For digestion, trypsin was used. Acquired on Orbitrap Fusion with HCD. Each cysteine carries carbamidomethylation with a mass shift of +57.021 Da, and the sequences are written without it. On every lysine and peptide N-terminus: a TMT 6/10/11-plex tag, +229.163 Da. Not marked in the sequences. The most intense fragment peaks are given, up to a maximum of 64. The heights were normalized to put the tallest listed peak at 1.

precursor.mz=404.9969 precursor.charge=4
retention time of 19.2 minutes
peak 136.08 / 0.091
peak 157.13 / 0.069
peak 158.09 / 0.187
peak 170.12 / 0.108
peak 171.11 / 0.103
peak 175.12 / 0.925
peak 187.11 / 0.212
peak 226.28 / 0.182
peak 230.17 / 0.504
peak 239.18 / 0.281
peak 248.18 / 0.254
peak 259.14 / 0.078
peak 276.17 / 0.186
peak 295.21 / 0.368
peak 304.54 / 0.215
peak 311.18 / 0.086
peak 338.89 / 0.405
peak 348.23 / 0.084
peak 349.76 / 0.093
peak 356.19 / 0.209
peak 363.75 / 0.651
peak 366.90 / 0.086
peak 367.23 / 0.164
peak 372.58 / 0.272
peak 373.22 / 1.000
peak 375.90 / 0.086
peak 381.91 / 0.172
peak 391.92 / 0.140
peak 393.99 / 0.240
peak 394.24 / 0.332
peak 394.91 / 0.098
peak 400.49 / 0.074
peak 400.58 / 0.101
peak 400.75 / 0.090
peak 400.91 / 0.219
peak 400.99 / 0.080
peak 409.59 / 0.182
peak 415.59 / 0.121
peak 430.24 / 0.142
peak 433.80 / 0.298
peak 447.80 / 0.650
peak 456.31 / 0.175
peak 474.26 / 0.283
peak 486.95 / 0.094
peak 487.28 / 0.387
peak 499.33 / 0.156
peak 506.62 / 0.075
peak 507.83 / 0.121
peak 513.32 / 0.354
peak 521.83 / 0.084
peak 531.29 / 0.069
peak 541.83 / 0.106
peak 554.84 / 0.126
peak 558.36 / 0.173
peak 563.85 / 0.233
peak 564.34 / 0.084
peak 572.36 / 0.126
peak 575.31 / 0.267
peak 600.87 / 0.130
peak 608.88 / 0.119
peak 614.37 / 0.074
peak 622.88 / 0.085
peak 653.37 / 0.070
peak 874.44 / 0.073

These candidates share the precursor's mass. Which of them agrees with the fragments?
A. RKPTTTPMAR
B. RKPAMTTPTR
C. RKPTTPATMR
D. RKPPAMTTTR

Chosen: B (RKPAMTTPTR).

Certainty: 99%
Fragment matches:
158.09	y1-NH3
175.12	y1
187.11	y3^2+
230.17	cleaved tag
259.14	y2-NH3
276.17	y2
304.54	b4^3+
348.23	b5^3+
356.19	y3-NH3
363.75	b2-NH3^2+
373.22	y3
381.91	b6^3+
400.49	parent-H2O^4+
400.75	parent-H2O^4+ 13C
415.59	b7^3+
447.80	b4-NH3^2+
456.31	b4^2+
474.26	y4
513.32	b5-NH3^2+
521.83	b5^2+
563.85	b6-NH3^2+
572.36	b6^2+
575.31	y5
614.37	b7-NH3^2+
622.88	b7^2+
874.44	y8